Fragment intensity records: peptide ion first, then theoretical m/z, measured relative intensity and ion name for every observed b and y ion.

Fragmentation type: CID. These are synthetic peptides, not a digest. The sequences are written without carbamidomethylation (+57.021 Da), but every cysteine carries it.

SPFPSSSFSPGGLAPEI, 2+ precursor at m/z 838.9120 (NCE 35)
332.160	2	b(3)
358.197	49	y(3)
429.213	20	b(4)
516.245	2	b(5)
603.277	1	b(6)
690.309	1	b(7)
753.414	37	y(8)
924.410	32	b(9)
987.515	1	y(10)
1074.547	3	y(11)
1078.484	1	b(11)
1135.505	2	b(12)
1161.579	3	y(12)
1248.589	31	b(13)
1319.627	100	b(14)
1345.663	3	y(14)

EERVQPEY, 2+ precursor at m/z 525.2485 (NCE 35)
182.081	12	y(1)
259.092	1	b(2)
311.124	1	y(2)
370.190	3	b(6) 2+
396.206	2	y(6) 2+
408.177	100	y(3)
434.712	40	b(7) 2+
514.262	3	b(4)
536.235	2	y(4)
642.321	72	b(5)
739.373	1	b(6)
791.405	2	y(6)
868.416	18	b(7)

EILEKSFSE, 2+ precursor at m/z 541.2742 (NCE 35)
235.092	49	y(2)
243.134	37	b(2)
356.218	4	b(3)
363.669	3	y(6) 2+
382.161	8	y(3)
420.211	78	y(7) 2+
424.232	26	b(7) 2+
467.748	52	b(8) 2+
469.193	16	y(4)
476.753	13	y(8) 2+
485.261	8	b(4)
597.288	100	y(5)
613.356	3	b(5)
700.388	2	b(6)
726.330	56	y(6)
839.415	53	y(7)
847.456	6	b(7)
934.488	8	b(8)
952.499	2	y(8)

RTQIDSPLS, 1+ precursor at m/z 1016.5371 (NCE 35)
499.299	3	b(4)
614.326	2	b(5)
701.358	8	b(6)
798.410	26	b(7)
911.495	100	b(8)

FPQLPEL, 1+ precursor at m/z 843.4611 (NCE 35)
358.197	34	y(3)
373.187	16	b(3)
471.281	14	y(4)
486.271	100	b(4)
583.324	11	b(5)
599.340	17	y(5)
696.393	10	y(6)
712.366	62	b(6)

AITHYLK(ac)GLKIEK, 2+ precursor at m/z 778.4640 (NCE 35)
276.155	9	y(2)
286.176	5	b(3)
344.224	1	y(6) 2+
350.195	2	b(6) 2+
389.239	29	y(3)
423.235	19	b(4)
429.276	3	y(7) 2+
435.248	1	b(7) 2+
485.818	6	y(8) 2+
517.334	24	y(4)
520.300	7	b(9) 2+
567.350	3	y(9) 2+
584.348	9	b(10) 2+
586.298	32	b(5)
630.419	21	y(5)
635.880	80	y(10) 2+
640.890	32	b(11) 2+
686.403	87	y(11) 2+
687.440	77	y(6)
699.382	32	b(6)
705.411	80	b(12) 2+
742.945	28	y(12) 2+
857.545	32	y(7)
869.488	54	b(7)
926.509	25	b(8)
970.630	69	y(8)
1039.594	100	b(9)
1133.693	75	y(9)
1167.688	32	b(10)
1270.752	13	y(10)
1280.772	37	b(11)
1371.799	6	y(11)
1409.815	20	b(12)

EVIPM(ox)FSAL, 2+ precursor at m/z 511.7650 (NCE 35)
203.139	4	y(2)
229.118	9	b(2)
342.202	20	b(3)
437.239	100	y(4)
439.255	4	b(4)
586.291	4	b(5)
681.328	34	y(6)
733.359	4	b(6)
820.391	4	b(7)
891.428	20	b(8)
893.480	2	y(8)

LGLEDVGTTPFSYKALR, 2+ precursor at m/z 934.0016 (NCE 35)
288.203	1	y(2)
359.240	5	y(3)
413.239	4	b(4)
487.335	6	y(4)
491.279	3	y(8) 2+
528.266	10	b(5)
541.803	1	y(9) 2+
592.327	1	y(10) 2+
620.838	3	y(11) 2+
627.335	7	b(6)
650.398	7	y(5)
670.372	19	y(12) 2+
684.356	3	b(7)
727.886	7	y(13) 2+
737.430	11	y(6)
785.404	5	b(8)
792.407	12	y(14) 2+
848.949	9	y(15) 2+
877.460	4	y(16) 2+
884.499	3	y(7)
886.452	8	b(9)
981.552	90	y(8)
983.504	12	b(10)
1082.599	38	y(9)
1183.647	22	y(10)
1240.668	100	y(11)
1339.737	29	y(12)
1454.764	9	y(13)
1508.763	2	b(14)
1579.800	2	b(15)
1583.806	1	y(14)
1692.884	6	b(16)